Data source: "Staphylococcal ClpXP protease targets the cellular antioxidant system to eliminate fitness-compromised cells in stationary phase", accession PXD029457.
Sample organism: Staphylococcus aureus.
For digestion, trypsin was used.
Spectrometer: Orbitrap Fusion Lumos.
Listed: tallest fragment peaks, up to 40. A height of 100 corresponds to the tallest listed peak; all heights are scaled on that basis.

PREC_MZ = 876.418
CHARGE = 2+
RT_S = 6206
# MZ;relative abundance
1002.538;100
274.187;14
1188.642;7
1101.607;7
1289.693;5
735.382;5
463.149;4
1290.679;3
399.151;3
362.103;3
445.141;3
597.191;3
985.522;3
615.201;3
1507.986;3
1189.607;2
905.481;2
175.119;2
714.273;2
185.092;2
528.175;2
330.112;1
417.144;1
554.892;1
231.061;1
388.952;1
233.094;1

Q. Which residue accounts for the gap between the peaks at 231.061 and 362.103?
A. A gap of 131.042 fits methionine (M), residue mass 131.040.

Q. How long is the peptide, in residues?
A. Length: 17 residues.

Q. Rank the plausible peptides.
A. DDMTTSVPGIFAAGDVR [99%]

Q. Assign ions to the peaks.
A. y1 175.119, b2 231.061, internal-MT 233.094, y2 274.187, b3 362.103, b4-H2O 445.141, b4 463.149, y7 735.382, y9 905.481, y10-NH3 985.522, y10 1002.538, y11 1101.607, y12 1188.642, y13 1289.693